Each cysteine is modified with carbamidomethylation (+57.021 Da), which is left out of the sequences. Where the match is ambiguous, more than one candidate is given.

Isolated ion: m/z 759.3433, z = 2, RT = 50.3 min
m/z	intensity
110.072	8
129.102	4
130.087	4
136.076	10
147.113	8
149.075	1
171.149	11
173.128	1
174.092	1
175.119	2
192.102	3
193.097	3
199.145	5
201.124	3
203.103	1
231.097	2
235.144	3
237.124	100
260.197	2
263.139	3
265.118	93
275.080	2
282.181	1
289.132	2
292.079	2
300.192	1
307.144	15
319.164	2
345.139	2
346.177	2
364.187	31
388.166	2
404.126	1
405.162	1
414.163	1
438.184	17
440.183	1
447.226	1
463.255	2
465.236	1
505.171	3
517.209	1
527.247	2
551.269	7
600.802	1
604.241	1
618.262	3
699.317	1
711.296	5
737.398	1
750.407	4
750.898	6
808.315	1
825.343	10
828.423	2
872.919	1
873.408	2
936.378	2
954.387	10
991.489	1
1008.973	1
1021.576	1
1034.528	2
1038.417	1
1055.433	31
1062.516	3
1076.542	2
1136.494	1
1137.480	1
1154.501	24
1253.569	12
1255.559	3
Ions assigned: y(1)+ (147.11), y(2)+ (307.14), y(3)+ (438.18), y(4)+ (551.27), y(5)+ (711.30), y(6)+ (825.34), y(7)+ (954.39), y(8)+ (1055.43), y(9)+ (1154.50), y(10)+ (1253.57), b(2)+ (265.12), b(3)+ (364.19), b(4)+ (463.26), y(1)-H2O+ (129.10), y(1)-NH3+ (130.09), y(2)-H2O+ (289.13), y(6)-NH3+ (808.32), y(7)-H2O+ (936.38), y(9)-H2O+ (1136.49), y(9)-NH3+ (1137.48), b(3)-H2O+ (346.18), a(2)+ (237.12), int(VV-CO) (171.15), int(VT-CO) (173.13), int(VV) (199.15), int(VT) (201.12), int(TE-CO) (203.10), int(TE) (231.10), int(YV-CO) (235.14), int(YV) (263.14), int(NC) (275.08), int(VVT-H2O) (282.18), int(MC) (292.08), int(VVT) (300.19), int(TEN) (345.14), int(NCI) (388.17), int(ENC) (404.13), int(CIM) (405.16), int(TENC) (505.17), int(ENCI) (517.21), immonium Y (136.08)
ID: TYVVTENCIMCK
Match probability: 99%
Chemical formula: C63H104N16O21S3
Calculated mass: 1516.6724 Da
Precursor error: -0.2 ppm
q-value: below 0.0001
Source protein: Ferredoxin (Pden_1826, A1B329)
Residues: 2-13
Species: Paracoccus denitrificans

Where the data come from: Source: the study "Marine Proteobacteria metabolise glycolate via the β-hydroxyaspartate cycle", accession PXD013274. In terms of species, the sample is from Paracoccus denitrificans PD1222. Recorded for this sample: strain: PD1222; material: cells; time: mid-exponential phase; extract: SDS lysate, tryptic peptides (SP3). Proteolysis was carried out with trypsin. The mass spectrometer was Q Exactive.